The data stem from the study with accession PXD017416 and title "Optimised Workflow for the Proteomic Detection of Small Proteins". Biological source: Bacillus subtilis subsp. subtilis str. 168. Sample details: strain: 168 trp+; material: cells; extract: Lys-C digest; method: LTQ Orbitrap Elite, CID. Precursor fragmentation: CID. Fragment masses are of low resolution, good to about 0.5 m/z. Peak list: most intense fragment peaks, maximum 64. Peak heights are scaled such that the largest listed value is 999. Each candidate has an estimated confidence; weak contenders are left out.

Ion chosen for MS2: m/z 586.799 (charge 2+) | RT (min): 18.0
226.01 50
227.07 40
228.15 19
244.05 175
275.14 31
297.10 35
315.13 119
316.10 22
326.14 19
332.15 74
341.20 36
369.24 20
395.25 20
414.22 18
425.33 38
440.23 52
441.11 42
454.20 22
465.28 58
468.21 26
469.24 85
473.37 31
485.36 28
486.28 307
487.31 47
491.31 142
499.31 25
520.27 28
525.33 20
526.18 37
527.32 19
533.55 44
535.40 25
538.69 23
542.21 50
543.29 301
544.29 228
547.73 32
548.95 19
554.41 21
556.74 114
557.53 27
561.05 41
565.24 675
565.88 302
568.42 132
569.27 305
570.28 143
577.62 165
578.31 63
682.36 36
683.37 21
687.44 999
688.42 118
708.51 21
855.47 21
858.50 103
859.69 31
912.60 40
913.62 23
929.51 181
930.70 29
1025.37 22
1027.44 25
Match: DQAK(carb)PVSEQK
How sure: 90%
Modified residues: carbamylation on K4
Molecular formula: C48H81N15O19
Share of listed intensity explained: 57%
Cleavages seen: 5 of 9
Taxon: Bacillus subtilis
Order not fixed by the main ion series: D1-Q2, P5-V6, S7-E8, Q9-K10
Explained peaks: 244.05 = b2; 275.14 = y2; 297.10 = b3-H2O; 315.13 = b3; 465.28 = y8²⁺; 468.21 = b4-H2O; 469.24 = b4-NH3; 486.28 = b4; 487.31 = b4 iso1; 491.31 = y4; 565.24 = b5-H2O; 577.62 = precursor-H2O²⁺; 682.36 = b6; 683.37 = b6 iso1; 687.44 = y6; 688.42 = y6 iso1; 858.50 = y7; 859.69 = y7 iso1; 912.60 = y8-NH3; 913.62 = y8-NH3 iso1; 929.51 = y8; 930.70 = y8 iso1